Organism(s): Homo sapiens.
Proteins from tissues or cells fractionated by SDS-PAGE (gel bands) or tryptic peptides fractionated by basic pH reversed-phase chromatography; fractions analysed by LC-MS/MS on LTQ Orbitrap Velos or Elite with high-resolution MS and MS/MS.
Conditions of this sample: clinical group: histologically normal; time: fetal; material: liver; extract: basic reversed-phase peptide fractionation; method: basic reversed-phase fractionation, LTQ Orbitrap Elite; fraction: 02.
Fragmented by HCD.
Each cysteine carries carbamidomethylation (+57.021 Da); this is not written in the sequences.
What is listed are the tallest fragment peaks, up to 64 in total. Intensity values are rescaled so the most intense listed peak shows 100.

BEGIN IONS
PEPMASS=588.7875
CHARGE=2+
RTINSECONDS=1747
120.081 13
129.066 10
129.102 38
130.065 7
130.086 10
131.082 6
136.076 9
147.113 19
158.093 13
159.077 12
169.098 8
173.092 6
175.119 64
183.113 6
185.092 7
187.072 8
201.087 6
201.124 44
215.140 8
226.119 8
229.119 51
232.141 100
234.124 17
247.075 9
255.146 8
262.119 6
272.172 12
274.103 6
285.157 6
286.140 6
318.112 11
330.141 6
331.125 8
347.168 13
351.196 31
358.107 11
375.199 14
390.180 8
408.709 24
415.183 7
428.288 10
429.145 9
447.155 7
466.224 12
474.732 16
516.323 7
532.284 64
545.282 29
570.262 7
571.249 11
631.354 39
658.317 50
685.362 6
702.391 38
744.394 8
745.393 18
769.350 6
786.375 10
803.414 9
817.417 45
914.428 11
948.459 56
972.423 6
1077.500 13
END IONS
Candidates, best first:
1. VEMDAVGKDGR	very high
Modified residues: none
Chemical formula: C47H81N15O18S
Mass error: -0.0 ppm
Source protein: Carbamoyl-phosphate synthase [ammonia], mitochondrial (CPS1, P31327)
Taxon: Homo sapiens
Matched peaks: 158.093 y1-NH3 | 159.077 int DA-CO | 175.119 y1 | 187.072 int DA | 201.124 a2 | 229.119 b2 | 232.141 y2 | 247.075 int MD | 286.140 int DAV | 318.112 int MDA | 330.141 y3-NH3 | 347.168 y3 | 447.155 int EMDA | 466.224 y9-NH3++ | 474.732 y9++ | 532.284 y5 | 631.354 y6 | 685.362 y7-NH3 | 702.391 y7 | 817.417 y8 | 948.459 y9 | 1077.500 y10